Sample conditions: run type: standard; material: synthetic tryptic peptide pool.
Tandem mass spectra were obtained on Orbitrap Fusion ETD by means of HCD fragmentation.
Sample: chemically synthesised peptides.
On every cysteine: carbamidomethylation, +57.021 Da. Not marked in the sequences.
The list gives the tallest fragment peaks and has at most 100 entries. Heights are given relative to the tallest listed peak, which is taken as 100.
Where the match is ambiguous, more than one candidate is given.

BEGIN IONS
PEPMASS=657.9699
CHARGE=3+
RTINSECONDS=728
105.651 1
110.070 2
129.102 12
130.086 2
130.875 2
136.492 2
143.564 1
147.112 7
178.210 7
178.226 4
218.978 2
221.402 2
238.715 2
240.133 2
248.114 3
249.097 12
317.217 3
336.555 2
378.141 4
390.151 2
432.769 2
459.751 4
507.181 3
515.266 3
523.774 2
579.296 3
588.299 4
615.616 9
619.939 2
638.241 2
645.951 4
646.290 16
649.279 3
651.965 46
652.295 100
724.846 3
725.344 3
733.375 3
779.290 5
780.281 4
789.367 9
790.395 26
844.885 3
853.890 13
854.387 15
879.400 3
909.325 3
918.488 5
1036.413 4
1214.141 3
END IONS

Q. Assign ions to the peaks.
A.
- y(1), 147.112
- y(3), 317.217
- y(7), 733.375
- y(8), 790.395
- y(9), 918.488
- y(9)^2+, 459.751
- y(10)^2+, 523.774
- y(11)^2+, 588.299
- y(14)^2+, 724.846
- y(15)^2+, 789.367
- y(16)^2+, 853.890
- y(1)-H2O, 129.102
- y(1)-NH3, 130.086
- y(10)-NH3^2+, 515.266
- y(11)-H2O^2+, 579.296
- y(16)-H2O^2+, 844.885
- b(2)-H2O, 248.114
- b(2)-NH3, 249.097
- b(3)-NH3, 378.141
- b(4)-NH3, 507.181
- b(7)-H2O, 779.290
- b(7)-NH3, 780.281
- b(7)-H2O^2+, 390.151
- b(8)-NH3, 909.325
- precursor-H2O^3+, 651.965
- precursor-NH3^3+, 652.295
- imm H, 110.070
- y(14)^2+ 13C, 725.344
- y(16)^2+ 13C, 854.387

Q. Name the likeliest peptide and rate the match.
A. QHEESADEQKGSEAEGLK (prob. 99%)

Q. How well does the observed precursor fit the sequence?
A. Taking 657.9679 as the calculated m/z, the error equals +3.1 ppm.